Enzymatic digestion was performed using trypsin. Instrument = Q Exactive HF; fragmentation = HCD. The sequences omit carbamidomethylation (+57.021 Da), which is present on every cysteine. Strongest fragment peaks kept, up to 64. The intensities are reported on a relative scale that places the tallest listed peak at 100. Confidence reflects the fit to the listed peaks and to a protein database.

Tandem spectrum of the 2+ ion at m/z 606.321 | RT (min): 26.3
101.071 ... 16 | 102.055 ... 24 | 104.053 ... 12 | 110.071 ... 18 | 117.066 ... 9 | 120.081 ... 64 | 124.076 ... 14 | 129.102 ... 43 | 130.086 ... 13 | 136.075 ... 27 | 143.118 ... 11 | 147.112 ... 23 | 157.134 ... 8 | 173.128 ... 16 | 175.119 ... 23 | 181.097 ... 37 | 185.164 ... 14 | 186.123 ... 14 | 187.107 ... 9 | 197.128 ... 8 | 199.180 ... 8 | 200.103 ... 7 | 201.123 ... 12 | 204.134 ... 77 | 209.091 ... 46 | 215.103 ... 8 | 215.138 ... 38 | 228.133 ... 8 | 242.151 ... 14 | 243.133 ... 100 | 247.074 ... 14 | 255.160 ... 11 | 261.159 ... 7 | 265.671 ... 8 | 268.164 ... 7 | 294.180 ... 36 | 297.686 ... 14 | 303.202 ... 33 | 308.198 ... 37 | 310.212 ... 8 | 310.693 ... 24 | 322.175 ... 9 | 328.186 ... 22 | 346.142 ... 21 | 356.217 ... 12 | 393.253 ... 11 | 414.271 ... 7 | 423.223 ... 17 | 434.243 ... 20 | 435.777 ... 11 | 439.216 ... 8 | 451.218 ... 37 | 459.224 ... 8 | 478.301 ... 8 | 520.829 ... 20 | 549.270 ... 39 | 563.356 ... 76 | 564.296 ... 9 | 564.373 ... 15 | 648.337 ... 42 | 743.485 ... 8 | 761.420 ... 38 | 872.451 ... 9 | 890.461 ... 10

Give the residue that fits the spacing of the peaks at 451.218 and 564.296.
Taking the difference yields 113.078, in agreement with leucine or isoleucine (L/I), residue mass 113.084.

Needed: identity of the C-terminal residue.
That is lysine (K).

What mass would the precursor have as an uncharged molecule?
1210.627 Da, from (m/z − 1.00728) × 2.

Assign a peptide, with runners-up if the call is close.
1. [Gln->pyro-Glu]-QPLELVDMVGK, probability 0.99

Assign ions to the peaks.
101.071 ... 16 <Q immonium> | 102.055 ... 24 <E immonium> | 104.053 ... 12 <M immonium> | 110.071 ... 18 <unassigned> | 117.066 ... 9 <unassigned> | 120.081 ... 64 <unassigned> | 124.076 ... 14 <unassigned> | 129.102 ... 43 <y1-H2O> | 130.086 ... 13 <y1-NH3> | 136.075 ... 27 <unassigned> | 143.118 ... 11 <unassigned> | 147.112 ... 23 <y1> | 157.134 ... 8 <unassigned> | 173.128 ... 16 <unassigned> | 175.119 ... 23 <unassigned> | 181.097 ... 37 <a2> | 185.164 ... 14 <unassigned> | 186.123 ... 14 <y2-H2O> | 187.107 ... 9 <y2-NH3> | 197.128 ... 8 <unassigned> | 199.180 ... 8 <unassigned> | 200.103 ... 7 <unassigned> | 201.123 ... 12 <unassigned> | 204.134 ... 77 <y2> | 209.091 ... 46 <b2> | 215.103 ... 8 <unassigned> | 215.138 ... 38 <unassigned> | 228.133 ... 8 <unassigned> | 242.151 ... 14 <unassigned> | 243.133 ... 100 <unassigned> | 247.074 ... 14 <unassigned> | 255.160 ... 11 <unassigned> | 261.159 ... 7 <unassigned> | 265.671 ... 8 <unassigned> | 268.164 ... 7 <unassigned> | 294.180 ... 36 <a3> | 297.686 ... 14 <unassigned> | 303.202 ... 33 <y3> | 308.198 ... 37 <unassigned> | 310.212 ... 8 <unassigned> | 310.693 ... 24 <unassigned> | 322.175 ... 9 <b3> | 328.186 ... 22 <internal LVD> | 346.142 ... 21 <internal VDM> | 356.217 ... 12 <internal LEL> | 393.253 ... 11 <unassigned> | 414.271 ... 7 <unassigned> | 423.223 ... 17 <a4> | 434.243 ... 20 <y4> | 435.777 ... 11 <unassigned> | 439.216 ... 8 <unassigned> | 451.218 ... 37 <b4> | 459.224 ... 8 <internal LVDM> | 478.301 ... 8 <unassigned> | 520.829 ... 20 <unassigned> | 549.270 ... 39 <y5> | 563.356 ... 76 <unassigned> | 564.296 ... 9 <b5> | 564.373 ... 15 <unassigned> | 648.337 ... 42 <y6> | 743.485 ... 8 <unassigned> | 761.420 ... 38 <y7> | 872.451 ... 9 <y8-H2O> | 890.461 ... 10 <y8>

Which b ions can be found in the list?
b2, b3, b4 and b5.

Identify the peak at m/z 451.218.
The m/z 451.218 peak is b4, meaning the first 4 residues (QPLE), charge 1+.

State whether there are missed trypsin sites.
None were missed.

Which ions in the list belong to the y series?
y1, y2, y3, y4, y5, y6, y7 and y8.